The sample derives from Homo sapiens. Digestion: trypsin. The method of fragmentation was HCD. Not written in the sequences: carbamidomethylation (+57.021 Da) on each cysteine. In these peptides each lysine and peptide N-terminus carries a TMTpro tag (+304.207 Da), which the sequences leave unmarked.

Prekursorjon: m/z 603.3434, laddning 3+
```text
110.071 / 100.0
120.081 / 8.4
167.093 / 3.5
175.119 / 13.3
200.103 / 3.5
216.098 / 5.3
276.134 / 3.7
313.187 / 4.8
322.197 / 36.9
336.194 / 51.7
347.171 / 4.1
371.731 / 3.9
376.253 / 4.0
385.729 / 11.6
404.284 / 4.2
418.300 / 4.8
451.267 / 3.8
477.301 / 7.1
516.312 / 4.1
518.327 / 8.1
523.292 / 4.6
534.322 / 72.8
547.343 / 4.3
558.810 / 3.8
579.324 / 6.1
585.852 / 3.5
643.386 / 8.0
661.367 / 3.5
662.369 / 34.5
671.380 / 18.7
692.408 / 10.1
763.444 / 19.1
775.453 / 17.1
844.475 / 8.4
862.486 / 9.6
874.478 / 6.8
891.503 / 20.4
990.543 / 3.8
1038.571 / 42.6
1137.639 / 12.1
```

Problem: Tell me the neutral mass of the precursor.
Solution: 1807.008 Da, calculated as (m/z − 1.00728) × 3.

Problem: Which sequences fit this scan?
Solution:
1. ATGHVFQALQYLR [very high, 99%]

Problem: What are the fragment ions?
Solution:
110.071  imm H
120.081  imm F
175.119  y1
200.103  internal-QA
276.134  internal-FQ
313.187  internal-QAL
336.194  b4 2+
347.171  internal-FQA
376.253  b1
385.729  b5 2+
451.267  y3
477.301  b2
516.312  b3-H2O
523.292  b7 2+
534.322  b3
558.810  b8 2+
579.324  y4
643.386  a4
671.380  b4
692.408  y5
763.444  y6
874.478  y7-NH3
891.503  y7
1038.571  y8
1137.639  y9

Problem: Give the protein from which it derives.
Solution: TATA-binding protein-associated factor 172 (BTAF1, O14981), residues 1564 to 1576.

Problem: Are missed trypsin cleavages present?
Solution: None were missed.

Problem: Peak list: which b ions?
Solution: b1, b2, b3, b4, b5, b7 and b8.